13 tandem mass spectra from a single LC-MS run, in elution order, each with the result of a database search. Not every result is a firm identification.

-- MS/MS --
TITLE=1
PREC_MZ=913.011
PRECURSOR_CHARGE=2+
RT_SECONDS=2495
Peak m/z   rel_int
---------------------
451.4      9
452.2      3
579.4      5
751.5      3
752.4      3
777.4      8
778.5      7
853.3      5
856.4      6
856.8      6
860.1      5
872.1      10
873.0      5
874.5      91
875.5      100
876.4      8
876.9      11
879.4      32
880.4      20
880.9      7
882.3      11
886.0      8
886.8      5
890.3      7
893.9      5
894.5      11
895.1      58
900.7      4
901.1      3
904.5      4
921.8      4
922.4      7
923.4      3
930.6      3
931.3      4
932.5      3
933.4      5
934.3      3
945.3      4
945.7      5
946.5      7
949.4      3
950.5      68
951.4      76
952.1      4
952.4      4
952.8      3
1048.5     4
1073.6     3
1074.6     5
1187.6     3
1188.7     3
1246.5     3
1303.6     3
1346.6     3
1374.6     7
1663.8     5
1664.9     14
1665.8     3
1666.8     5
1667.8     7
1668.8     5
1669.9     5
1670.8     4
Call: [TMTpro]-SSASN[Deamidated]GAAPPTGAK[TMTpro]
ID confidence: 70%
Lower-ranked matches: [TMTpro]-SSASNGAAPPTGAK[TMTpro] at M+1 (confidence 20%)
The 1 Da shift has two readings: isotope or deamidation.
Peak assignments (first sequence):
451.4 → y1
452.2 → y1 M+1
579.4 → y3
752.4 → b5
777.4 → y5
874.5 → y6
880.4 → b7
933.4 → b8-H2O
945.7 → y7
951.4 → b8
1048.5 → b9
1073.6 → y9
1246.5 → b11
1303.6 → b12
1374.6 → b13

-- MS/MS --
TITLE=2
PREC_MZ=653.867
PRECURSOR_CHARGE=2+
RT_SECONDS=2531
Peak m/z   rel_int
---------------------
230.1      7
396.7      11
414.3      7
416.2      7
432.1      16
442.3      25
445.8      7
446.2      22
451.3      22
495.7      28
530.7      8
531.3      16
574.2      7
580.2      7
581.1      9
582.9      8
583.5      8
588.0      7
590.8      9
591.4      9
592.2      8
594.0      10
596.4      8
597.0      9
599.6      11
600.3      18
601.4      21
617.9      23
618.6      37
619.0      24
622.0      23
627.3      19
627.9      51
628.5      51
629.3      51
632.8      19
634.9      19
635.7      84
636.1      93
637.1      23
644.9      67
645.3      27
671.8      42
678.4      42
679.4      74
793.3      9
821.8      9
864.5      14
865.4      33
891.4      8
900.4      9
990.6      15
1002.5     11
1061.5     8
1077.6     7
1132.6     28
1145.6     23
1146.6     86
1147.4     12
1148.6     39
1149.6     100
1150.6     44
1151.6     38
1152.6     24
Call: [TMTpro]-HADYVVAAR at M+1
ID confidence: 85%
Lower-ranked matches: something else (confidence 15%)
Molecular formula: C52[13C]7H93N15[15N]2O16; Share of listed intensity explained: 11%; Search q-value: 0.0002
Peak assignments:
414.3 → a1
416.2 → y4
442.3 → b1
445.8 → b5^2
600.3 → a3
628.5 → b3
678.4 → y6
793.3 → y7
864.5 → y8

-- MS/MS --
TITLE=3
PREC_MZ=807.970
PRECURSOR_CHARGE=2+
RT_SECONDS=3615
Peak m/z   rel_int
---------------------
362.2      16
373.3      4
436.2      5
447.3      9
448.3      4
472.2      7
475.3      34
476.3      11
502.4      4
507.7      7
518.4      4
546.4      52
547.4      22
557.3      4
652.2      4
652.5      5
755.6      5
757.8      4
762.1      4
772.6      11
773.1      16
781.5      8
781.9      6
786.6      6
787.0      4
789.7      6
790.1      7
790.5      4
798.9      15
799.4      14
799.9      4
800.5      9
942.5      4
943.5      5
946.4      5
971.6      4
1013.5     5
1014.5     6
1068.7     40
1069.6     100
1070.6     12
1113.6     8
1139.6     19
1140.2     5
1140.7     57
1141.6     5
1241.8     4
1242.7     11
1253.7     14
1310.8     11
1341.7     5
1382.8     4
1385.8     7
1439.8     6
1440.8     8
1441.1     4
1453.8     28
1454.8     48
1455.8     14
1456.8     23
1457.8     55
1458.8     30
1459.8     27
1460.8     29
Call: [TMTpro]-GIAPGNGAAVEVVR at M+1
ID confidence: 55%
Lower-ranked matches: [TMTpro]-GIAPGN[Deamidated]GAAVEVVR (confidence 40%)
The 1 Da shift has two readings: isotope or deamidation.
Peak assignments (first sequence):
362.2 → b1
373.3 → y3
447.3 → a2
475.3 → b2
476.3 → b2 M+1
502.4 → y4
518.4 → a3
546.4 → b3
547.4 → b3 M+1
786.6 → a6
799.4 → p-NH3^2
800.5 → y8
942.5 → b8
971.6 → y10
1013.5 → b9
1068.7 → y11
1139.6 → y12
1241.8 → b11
1439.8 → b13

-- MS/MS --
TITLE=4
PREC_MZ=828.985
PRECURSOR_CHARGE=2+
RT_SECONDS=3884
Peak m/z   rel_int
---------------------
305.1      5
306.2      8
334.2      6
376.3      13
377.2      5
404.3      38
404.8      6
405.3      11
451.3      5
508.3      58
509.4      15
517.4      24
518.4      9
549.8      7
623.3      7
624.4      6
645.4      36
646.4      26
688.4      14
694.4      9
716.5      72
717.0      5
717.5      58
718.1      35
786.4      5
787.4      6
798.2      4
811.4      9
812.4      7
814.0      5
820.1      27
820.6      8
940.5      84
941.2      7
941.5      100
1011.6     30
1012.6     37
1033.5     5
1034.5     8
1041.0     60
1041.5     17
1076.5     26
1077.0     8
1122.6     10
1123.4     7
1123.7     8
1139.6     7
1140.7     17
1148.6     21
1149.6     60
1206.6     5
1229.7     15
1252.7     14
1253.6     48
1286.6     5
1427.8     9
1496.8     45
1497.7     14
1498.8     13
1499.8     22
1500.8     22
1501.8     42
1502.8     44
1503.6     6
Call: [TMTpro]-VLQAPGYDGK[TMTpro] at M+1
ID confidence: 99%
Lower-ranked matches: -
Molecular formula: C63[13C]14H124N14[15N]4O21; Share of listed intensity explained: 34%; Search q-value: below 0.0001
Peak assignments:
376.3 → a1
404.3 → b1
451.3 → y1
508.3 → y2
509.4 → y2 M+1
517.4 → b2
518.4 → b2 M+1
623.3 → y3
645.4 → b3
716.5 → b4
786.4 → y4
940.5 → y6
1011.6 → y7
1033.5 → b7
1122.6 → y8-NH3
1123.4 → y8-NH3 M+1
1139.6 → y8
1148.6 → b8
1252.7 → y9

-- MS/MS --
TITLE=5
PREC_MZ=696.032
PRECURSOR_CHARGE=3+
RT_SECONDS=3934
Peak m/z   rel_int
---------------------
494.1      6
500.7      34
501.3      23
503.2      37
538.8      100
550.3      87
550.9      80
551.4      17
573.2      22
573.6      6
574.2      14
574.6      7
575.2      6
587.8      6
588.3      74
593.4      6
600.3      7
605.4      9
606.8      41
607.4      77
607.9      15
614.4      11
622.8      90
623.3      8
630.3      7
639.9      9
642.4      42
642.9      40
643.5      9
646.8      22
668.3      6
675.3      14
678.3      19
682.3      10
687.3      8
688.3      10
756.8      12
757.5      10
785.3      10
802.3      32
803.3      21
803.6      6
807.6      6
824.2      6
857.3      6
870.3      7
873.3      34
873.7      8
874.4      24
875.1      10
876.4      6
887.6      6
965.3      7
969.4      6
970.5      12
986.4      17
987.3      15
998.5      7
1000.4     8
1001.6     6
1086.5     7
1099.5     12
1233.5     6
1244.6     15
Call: [TMTpro]-TTPAPDLVIANDPDADR at M+1
ID confidence: 90%
Lower-ranked matches: -
Molecular formula: C83[13C]7H146N22[15N]2O32; Share of listed intensity explained: 29%; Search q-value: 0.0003
Peak assignments:
550.3 → b8^2
573.2 → y5
606.8 → b9^2
642.4 → b10^2
675.3 → b4
688.3 → y6
756.8 → b12^2
785.3 → y7-NH3
802.3 → y7
803.3 → y7 M+1
873.3 → y8
887.6 → b6
969.4 → y9-NH3
986.4 → y9
1000.4 → b7
1001.6 → b7 M+1
1099.5 → b8

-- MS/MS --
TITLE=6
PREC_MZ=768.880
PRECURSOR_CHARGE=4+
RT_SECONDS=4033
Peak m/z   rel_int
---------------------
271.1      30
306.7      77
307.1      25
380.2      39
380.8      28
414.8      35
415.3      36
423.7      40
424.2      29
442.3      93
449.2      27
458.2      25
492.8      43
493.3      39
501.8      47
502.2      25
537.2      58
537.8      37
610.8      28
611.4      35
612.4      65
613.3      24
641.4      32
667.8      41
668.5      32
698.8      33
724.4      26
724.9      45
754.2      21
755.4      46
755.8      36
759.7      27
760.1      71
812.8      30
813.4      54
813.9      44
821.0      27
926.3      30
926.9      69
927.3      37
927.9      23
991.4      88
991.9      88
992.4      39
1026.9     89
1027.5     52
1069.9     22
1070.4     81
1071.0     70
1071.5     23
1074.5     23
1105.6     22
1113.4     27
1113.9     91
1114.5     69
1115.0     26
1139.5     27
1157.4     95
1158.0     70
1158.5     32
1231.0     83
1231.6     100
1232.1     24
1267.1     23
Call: [TMTpro]-HVAFSSSAENLTQGHQGPYDYGFVR at M+1
ID confidence: 99%
Lower-ranked matches: -
Molecular formula: C131[13C]7H200N36[15N]2O42; Share of listed intensity explained: 36%; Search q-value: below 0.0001
Peak assignments:
271.1 → b2^2
306.7 → b3^2
423.7 → b5^2
442.3 → b1
610.8 → b9^2
612.4 → b3
613.3 → b3 M+1
641.4 → y5
667.8 → b10^2
698.8 → y12^2
724.4 → b11^2
813.4 → y14^2
821.0 → y22^3
926.3 → y16^2
1026.9 → y18^2
1070.4 → y19^2
1113.9 → y20^2
1157.4 → y21^2
1231.0 → y22^2

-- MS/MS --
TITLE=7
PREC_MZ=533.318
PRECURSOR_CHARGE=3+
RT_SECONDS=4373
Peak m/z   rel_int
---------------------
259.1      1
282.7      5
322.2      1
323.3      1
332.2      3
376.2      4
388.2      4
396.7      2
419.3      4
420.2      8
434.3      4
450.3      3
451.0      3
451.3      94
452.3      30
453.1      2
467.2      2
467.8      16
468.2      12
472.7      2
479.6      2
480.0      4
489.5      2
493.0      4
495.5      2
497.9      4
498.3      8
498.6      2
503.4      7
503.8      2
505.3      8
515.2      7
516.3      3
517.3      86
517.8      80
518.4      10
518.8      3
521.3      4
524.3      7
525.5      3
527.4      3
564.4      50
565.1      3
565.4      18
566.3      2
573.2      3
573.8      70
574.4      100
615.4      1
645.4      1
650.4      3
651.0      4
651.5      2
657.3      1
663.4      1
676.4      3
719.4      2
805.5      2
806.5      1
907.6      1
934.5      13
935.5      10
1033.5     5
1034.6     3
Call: [TMTpro]-EEIEEVLK[TMTpro] at M+1
ID confidence: 99%
Lower-ranked matches: -
Molecular formula: C59[13C]14H123N11[15N]4O23; Share of listed intensity explained: 51%; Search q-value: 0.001
Peak assignments:
396.7 → y4^2
451.3 → y1
452.3 → y1 M+1
467.8 → b5^2
517.3 → b6^2
564.4 → y2
573.8 → b7^2
676.4 → b3
805.5 → b4
934.5 → b5
935.5 → b5 M+1
1033.5 → b6

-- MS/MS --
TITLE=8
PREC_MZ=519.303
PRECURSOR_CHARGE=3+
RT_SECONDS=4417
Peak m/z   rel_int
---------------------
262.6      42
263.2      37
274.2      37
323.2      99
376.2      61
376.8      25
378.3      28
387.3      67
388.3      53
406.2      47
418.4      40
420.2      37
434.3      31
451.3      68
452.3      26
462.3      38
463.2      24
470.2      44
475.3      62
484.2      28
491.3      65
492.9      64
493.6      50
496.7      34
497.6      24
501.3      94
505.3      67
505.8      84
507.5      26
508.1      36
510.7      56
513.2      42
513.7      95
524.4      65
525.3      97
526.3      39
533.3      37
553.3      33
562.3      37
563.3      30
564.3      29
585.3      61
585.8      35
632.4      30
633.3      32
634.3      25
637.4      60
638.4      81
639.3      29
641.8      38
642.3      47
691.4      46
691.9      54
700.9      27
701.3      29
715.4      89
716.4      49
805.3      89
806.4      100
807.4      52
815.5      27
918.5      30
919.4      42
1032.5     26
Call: [TMTpro]-AEGAGDLLHLVR at M+1
ID confidence: 99%
Lower-ranked matches: -
Molecular formula: C62[13C]7H116N18[15N]2O20; Share of listed intensity explained: 23%; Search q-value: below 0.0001
Peak assignments:
274.2 → y2
376.2 → b1
387.3 → y3
505.3 → b2
507.5 → b8-H2O^2
513.2 → p-H2O^3
524.4 → y4
562.3 → b3
585.3 → b9^2
633.3 → b4
637.4 → y5
691.4 → b11^2
805.3 → b6
918.5 → b7

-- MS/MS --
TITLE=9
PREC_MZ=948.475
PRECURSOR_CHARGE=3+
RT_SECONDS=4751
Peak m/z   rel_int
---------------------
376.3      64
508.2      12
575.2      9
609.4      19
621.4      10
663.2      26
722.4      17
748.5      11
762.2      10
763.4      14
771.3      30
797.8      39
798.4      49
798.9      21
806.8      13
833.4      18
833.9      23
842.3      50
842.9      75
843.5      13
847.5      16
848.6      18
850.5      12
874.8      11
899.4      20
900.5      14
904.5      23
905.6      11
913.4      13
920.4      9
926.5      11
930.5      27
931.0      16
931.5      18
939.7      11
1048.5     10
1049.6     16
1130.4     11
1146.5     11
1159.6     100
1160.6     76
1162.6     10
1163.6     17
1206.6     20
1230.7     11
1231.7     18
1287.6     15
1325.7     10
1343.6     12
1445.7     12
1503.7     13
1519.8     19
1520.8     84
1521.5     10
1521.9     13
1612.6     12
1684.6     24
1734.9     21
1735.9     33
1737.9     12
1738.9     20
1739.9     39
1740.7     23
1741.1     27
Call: [TMTpro]-ADAEQYEDVDTAAPYPGLVSLGTR at M+1
ID confidence: 90%
Lower-ranked matches: -
Molecular formula: C118[13C]7H193N29[15N]2O44; Share of listed intensity explained: 36%; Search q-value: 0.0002
Peak assignments:
376.3 → b1
663.2 → a4 or b9^2
797.8 → b12-H2O^2
806.8 → b12^2
833.4 → b13-H2O^2
842.9 → b13^2
899.4 → y9
900.5 → y9 M+1
931.0 → y18^2
1049.6 → b17^2
1146.5 → b19-H2O^2
1159.6 → y11
1160.6 → y11 M+1
1230.7 → y12
1325.7 → b9 or b23-H2O^2
1612.6 → b12

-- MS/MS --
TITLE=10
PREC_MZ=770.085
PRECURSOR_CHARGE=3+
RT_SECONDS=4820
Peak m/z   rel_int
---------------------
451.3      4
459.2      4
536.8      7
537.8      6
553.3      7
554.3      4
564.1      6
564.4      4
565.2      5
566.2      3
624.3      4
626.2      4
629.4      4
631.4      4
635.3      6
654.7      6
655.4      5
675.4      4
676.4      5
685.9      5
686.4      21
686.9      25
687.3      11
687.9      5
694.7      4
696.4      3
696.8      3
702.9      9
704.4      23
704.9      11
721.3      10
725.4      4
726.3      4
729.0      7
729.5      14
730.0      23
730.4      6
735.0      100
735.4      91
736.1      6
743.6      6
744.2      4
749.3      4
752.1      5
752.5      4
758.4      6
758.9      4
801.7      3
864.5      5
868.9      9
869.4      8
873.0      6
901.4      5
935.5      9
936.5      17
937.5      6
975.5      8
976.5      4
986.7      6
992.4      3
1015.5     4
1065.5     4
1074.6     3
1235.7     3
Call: [TMTpro]-AAIAVDNLGNQPLTASFSGR at M+2
ID confidence: 60%
Lower-ranked matches: [TMTpro]-AAIAVDNLGN[Deamidated]QPLTASFSGR at M+1 (confidence 15%); something else (confidence 25%)
The 1 Da shift has two readings: isotope or deamidation.
Peak assignments (first sequence):
553.3 → y5
624.3 → y6
631.4 → b4
686.9 → b11^2
725.4 → y7
735.0 → b12^2
868.9 → b15-H2O^2 or b15-NH3^2
935.5 → y9

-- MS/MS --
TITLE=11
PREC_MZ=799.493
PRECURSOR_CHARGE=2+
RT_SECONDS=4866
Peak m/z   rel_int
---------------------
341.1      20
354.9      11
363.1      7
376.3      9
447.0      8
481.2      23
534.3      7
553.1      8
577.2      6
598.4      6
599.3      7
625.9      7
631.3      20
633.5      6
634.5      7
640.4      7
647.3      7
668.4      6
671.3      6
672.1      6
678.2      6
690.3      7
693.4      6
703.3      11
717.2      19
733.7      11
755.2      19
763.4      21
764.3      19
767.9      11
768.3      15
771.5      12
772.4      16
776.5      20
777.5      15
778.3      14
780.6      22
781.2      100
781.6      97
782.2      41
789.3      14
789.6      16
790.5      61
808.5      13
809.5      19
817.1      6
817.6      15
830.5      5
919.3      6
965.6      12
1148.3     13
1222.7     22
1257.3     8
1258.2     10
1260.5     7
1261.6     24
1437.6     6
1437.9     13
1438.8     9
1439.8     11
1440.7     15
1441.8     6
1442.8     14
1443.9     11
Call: [TMTpro]-AGTVGVPLPGVGLR at M+1
ID confidence: 70%
Lower-ranked matches: something else (confidence 30%)
Peak assignments:
376.3 → b1
534.3 → b3
598.4 → y6
633.5 → b4
690.3 → b5
693.4 → y7-H2O
771.5 → b6-H2O
789.6 → b6
808.5 → y8

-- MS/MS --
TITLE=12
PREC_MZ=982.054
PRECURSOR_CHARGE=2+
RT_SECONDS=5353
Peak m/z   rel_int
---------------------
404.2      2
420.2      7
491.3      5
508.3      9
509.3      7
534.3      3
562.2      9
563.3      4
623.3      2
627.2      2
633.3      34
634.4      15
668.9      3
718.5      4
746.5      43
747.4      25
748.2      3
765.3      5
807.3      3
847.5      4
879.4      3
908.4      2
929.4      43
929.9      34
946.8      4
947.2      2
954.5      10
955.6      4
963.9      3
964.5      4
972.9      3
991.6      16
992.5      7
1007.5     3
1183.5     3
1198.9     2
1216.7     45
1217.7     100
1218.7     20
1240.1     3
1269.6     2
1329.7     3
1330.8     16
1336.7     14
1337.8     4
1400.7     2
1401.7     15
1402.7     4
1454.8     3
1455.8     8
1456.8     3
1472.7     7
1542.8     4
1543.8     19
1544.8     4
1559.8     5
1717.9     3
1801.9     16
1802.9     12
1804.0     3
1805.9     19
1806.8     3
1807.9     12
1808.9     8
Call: [TMTpro]-DAAAIPQ[Deamidated]LIAADAVYR
ID confidence: 50%
Lower-ranked matches: [TMTpro]-DAAAIPQLIAADAVYR at M+1 (confidence 40%)
The 1 Da shift has two readings: isotope or deamidation.
Peak assignments (first sequence):
508.3 → y4
534.3 → a3
562.2 → b3
563.3 → b3 M+1
623.3 → y5
633.3 → b4
634.4 → b4 M+1
718.5 → a5
746.5 → b5
747.4 → b5 M+1
765.3 → y7
954.5 → b7-H2O
991.6 → y9
992.5 → y9 M+1
1217.7 → y11
1218.7 → y11 M+1
1269.6 → b10
1330.8 → y12
1401.7 → y13
1402.7 → y13 M+1
1454.8 → y14-H2O
1455.8 → b12
1456.8 → b12 M+1
1472.7 → y14
1543.8 → y15
1544.8 → y15 M+1

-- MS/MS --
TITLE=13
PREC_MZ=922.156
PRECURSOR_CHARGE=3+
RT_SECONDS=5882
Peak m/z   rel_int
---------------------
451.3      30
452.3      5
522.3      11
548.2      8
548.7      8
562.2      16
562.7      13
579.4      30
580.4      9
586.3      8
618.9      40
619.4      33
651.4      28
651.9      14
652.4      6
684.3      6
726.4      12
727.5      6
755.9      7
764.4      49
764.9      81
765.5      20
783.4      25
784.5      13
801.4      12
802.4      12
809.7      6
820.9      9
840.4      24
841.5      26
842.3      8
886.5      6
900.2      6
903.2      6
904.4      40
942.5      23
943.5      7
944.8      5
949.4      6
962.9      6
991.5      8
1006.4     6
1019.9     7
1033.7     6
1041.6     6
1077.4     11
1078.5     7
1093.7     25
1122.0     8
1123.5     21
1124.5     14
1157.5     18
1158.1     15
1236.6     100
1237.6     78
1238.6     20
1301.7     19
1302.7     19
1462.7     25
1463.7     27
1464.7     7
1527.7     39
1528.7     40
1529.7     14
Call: [TMTpro]-ESYVGPWLPEPYVTDFGAK[TMTpro] at M+1
ID confidence: 99%
Lower-ranked matches: -
Molecular formula: C119[13C]14H193N23[15N]4O36; Share of listed intensity explained: 65%; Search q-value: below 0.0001
Peak assignments:
451.3 → y1
452.3 → y1 M+1
522.3 → y2
579.4 → y3
580.4 → y3 M+1
618.9 → b8^2
651.4 → y9^2
684.3 → b3
726.4 → y4
727.5 → y4 M+1
764.9 → y11^2
783.4 → b4
784.5 → b4 M+1
820.9 → y12^2
840.4 → b5
841.5 → y5
842.3 → y5 M+1
942.5 → y6
943.5 → y6 M+1
991.5 → y15^2
1041.6 → y7
1123.5 → b7
1124.5 → b7 M+1
1236.6 → b8
1237.6 → b8 M+1
1301.7 → y9
1302.7 → y9 M+1
1462.7 → b10
1463.7 → b10 M+1
1527.7 → y11
1528.7 → y11 M+1

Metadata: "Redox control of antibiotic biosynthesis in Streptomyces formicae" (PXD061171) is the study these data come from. Organism: Streptomyces formicae. The sample: material: whole-cell biomass; medium: SFM agar; time: 5 days growth. Protease: trypsin. Data were collected with CID fragmentation on Orbitrap Eclipse. Fragment m/z values are accurate only to about 0.5.